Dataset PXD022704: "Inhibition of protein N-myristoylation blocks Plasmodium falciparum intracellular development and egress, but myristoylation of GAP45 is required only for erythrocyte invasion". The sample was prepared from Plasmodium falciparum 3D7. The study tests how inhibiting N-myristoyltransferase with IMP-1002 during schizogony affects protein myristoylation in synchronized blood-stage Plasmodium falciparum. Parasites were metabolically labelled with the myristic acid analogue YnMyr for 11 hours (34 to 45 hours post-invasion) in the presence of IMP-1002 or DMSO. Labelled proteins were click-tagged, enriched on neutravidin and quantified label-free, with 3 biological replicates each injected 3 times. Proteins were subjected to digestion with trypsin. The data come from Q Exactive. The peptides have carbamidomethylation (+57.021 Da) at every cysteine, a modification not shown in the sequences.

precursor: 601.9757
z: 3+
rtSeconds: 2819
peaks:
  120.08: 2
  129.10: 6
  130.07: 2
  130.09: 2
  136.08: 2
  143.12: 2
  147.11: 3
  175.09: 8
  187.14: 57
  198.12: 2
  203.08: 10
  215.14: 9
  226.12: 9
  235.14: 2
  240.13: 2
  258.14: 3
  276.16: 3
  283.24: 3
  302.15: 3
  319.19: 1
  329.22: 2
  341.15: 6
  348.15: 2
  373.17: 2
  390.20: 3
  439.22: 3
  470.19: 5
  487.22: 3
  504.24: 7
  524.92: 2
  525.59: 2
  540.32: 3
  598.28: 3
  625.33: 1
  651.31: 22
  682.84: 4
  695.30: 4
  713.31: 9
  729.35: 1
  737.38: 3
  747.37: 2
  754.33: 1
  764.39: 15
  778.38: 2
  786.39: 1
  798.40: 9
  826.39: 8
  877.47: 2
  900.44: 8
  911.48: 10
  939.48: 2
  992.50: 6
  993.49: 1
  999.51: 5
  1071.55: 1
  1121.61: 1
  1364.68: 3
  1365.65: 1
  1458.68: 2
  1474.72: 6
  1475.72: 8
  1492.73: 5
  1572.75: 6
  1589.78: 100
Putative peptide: TIPQDEKDILFNNEK
Assignment confidence: 99%
PTMs: none | Molecular formula: C79H126N20O28 | Error: +0.1 ppm | Cleavages seen: 12 of 14 | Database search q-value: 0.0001 | Protein: Merozoite surface protein P92 (PF92, Q8ID66) | Position in protein: 730-744 | Organism: Plasmodium falciparum | Observed mass: 1802.905 Da | Stretches of unproven order: T1-I2, E6-K7
Peaks accounted for: 129.10 [y1-H2O], 130.07 [y2-NH3++], 130.09 [y1-NH3], 147.11 [y1], 187.14 [a2], 198.12 [int(PQ-CO)], 215.14 [b2], 226.12 [int(PQ)], 258.14 [y2-H2O], 276.16 [y2], 341.15 [int(PQD)], 373.17 [y3-NH3], 390.20 [y3], 470.19 [int(PQDE)], 487.22 [y4-NH3], 504.24 [y4], 598.28 [int(PQDEK)], 625.33 [y10++], 651.31 [y5], 682.84 [y11++], 713.31 [int(PQDEKD)], 747.37 [y6-NH3], 764.39 [y6], 786.39 [y13-H2O++], 877.47 [y7], 992.50 [y8], 1364.68 [y11], 1474.72 [y12-H2O], 1475.72 [y12-H2O isotope], 1492.73 [y12], 1572.75 [y13-NH3], 1589.78 [y13]